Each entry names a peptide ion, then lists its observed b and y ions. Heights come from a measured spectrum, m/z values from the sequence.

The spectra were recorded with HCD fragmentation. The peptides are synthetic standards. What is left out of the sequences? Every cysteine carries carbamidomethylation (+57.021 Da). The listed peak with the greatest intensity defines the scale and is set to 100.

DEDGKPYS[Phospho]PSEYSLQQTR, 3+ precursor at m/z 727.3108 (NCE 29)
- 175.119, Intensität 8 [y1+]
- 245.077, Intensität 26 [b2+]
- 266.646, Intensität 2 [y4++]
- 276.167, Intensität 16 [y2+]
- 323.188, Intensität 4 [y5++]
- 360.104, Intensität 7 [b3+]
- 366.704, Intensität 3 [y6++]
- 404.225, Intensität 31 [y3+]
- 417.125, Intensität 3 [b4+]
- 448.235, Intensität 14 [y7++]
- 486.671, Intensität 5 [b8++]
- 532.284, Intensität 74 [y4+]
- 535.197, Intensität 4 [b9++]
- 545.220, Intensität 7 [b5+]
- 578.713, Intensität 8 [b10++]
- 604.799, Intensität 14 [y10++]
- 643.235, Intensität 10 [b11++]
- 645.368, Intensität 51 [y5+]
- 724.766, Intensität 4 [b12++]
- 732.400, Intensität 100 [y6+]
- 768.282, Intensität 9 [b13++]
- 818.356, Intensität 10 [y13++]
- 895.463, Intensität 60 [y7+]
- 968.428, Intensität 11 [y16++]
- 972.335, Intensität 44 [b8+]
- 1024.506, Intensität 21 [y8+]
- 1111.538, Intensität 13 [y9+]
- 1156.419, Intensität 12 [b10+]
- 1285.462, Intensität 27 [b11+]

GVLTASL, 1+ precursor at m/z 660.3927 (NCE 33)
- 132.102, Intensität 9 [y1+]
- 157.097, Intensität 35 [b2+]
- 219.134, Intensität 100 [y2+]
- 270.181, Intensität 82 [b3+]
- 290.171, Intensität 17 [y3+]
- 371.229, Intensität 74 [b4+]
- 391.219, Intensität 27 [y4+]
- 442.266, Intensität 28 [b5+]
- 504.303, Intensität 15 [y5+]
- 529.298, Intensität 16 [b6+]

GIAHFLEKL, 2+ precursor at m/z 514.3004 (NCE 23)
- 132.102, Intensität 11 [y1+]
- 171.113, Intensität 20 [b2+]
- 242.150, Intensität 9 [b3+]
- 260.197, Intensität 33 [y2+]
- 379.209, Intensität 18 [b4+]
- 389.239, Intensität 11 [y3+]
- 393.729, Intensität 33 [y6++]
- 429.248, Intensität 74 [y7++]
- 448.753, Intensität 52 [b8++]
- 485.790, Intensität 7 [y8++]
- 502.324, Intensität 13 [y4+]
- 526.277, Intensität 17 [b5+]
- 639.361, Intensität 28 [b6+]
- 649.392, Intensität 27 [y5+]
- 768.404, Intensität 100 [b7+]
- 786.451, Intensität 22 [y6+]
- 857.488, Intensität 31 [y7+]
- 896.499, Intensität 13 [b8+]

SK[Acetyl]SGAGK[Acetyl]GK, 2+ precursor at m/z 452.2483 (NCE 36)
- 147.113, Intensität 68 [y1+]
- 204.134, Intensität 29 [y2+]
- 216.134, Intensität 6 [y4++]
- 258.145, Intensität 52 [b2+]
- 345.177, Intensität 12 [b3+]
- 374.240, Intensität 28 [y3+]
- 431.261, Intensität 25 [y4+]
- 502.298, Intensität 22 [y5+]
- 559.320, Intensität 39 [y6+]
- 646.352, Intensität 100 [y7+]

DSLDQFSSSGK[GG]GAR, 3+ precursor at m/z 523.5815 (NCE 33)
- 175.119, Intensität 11 [y1+]
- 203.066, Intensität 29 [b2+]
- 246.156, Intensität 3 [y2+]
- 273.161, Intensität 4 [y4++]
- 301.672, Intensität 5 [y5++]
- 303.178, Intensität 32 [y3+]
- 316.150, Intensität 6 [b3+]
- 345.188, Intensität 7 [y6++]
- 388.704, Intensität 9 [y7++]
- 431.177, Intensität 7 [b4+]
- 432.220, Intensität 9 [y8++]
- 505.754, Intensität 14 [y9++]
- 545.315, Intensität 10 [y4+]
- 559.236, Intensität 3 [b5+]
- 569.784, Intensität 4 [y10++]
- 602.337, Intensität 36 [y5+]
- 627.297, Intensität 12 [y11++]
- 683.839, Intensität 3 [y12++]
- 689.369, Intensität 51 [y6+]
- 706.304, Intensität 2 [b6+]
- 776.401, Intensität 67 [y7+]
- 863.433, Intensität 100 [y8+]
- 1010.501, Intensität 56 [y9+]
- 1138.560, Intensität 2 [y10+]
- 1253.587, Intensität 1 [y11+]

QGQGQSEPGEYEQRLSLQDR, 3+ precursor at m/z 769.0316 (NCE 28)
- 175.119, Intensität 5 [y1+]
- 186.087, Intensität 5 [b2+]
- 314.146, Intensität 7 [b3+]
- 371.167, Intensität 6 [b4+]
- 499.226, Intensität 2 [b5+]
- 508.286, Intensität 4 [y8++]
- 572.807, Intensität 2 [y9++]
- 618.321, Intensität 1 [y5+]
- 654.339, Intensität 8 [y10++]
- 715.301, Intensität 2 [b7+]
- 718.860, Intensität 1 [y11++]
- 747.371, Intensität 5 [y12++]
- 795.897, Intensität 100 [y13++]
- 860.418, Intensität 16 [y14++]
- 903.935, Intensität 51 [y15++]
- 967.964, Intensität 8 [y16++]
- 996.474, Intensität 29 [y17++]
- 1060.504, Intensität 4 [y18++]
- 1089.015, Intensität 4 [y19++]

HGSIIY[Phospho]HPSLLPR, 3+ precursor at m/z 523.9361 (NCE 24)
- 175.119, Intensität 7 [y1+]
- 195.088, Intensität 25 [b2+]
- 272.172, Intensität 11 [y2+]
- 282.120, Intensität 8 [b3+]
- 341.716, Intensität 87 [y6++]
- 385.256, Intensität 8 [y3+]
- 410.245, Intensität 4 [y7++]
- 444.692, Intensität 63 [b7++]
- 498.340, Intensität 10 [y4+]
- 508.288, Intensität 3 [b5+]
- 531.760, Intensität 8 [y8++]
- 536.734, Intensität 4 [b9++]
- 585.372, Intensität 13 [y5+]
- 588.302, Intensität 14 [y9++]
- 593.276, Intensität 4 [b10++]
- 644.844, Intensität 23 [y10++]
- 649.818, Intensität 10 [b11++]
- 682.425, Intensität 85 [y6+]
- 688.360, Intensität 43 [y11++]
- 716.871, Intensität 100 [y12++]
- 751.317, Intensität 13 [b6+]
- 819.484, Intensität 3 [y7+]
- 888.376, Intensität 36 [b7+]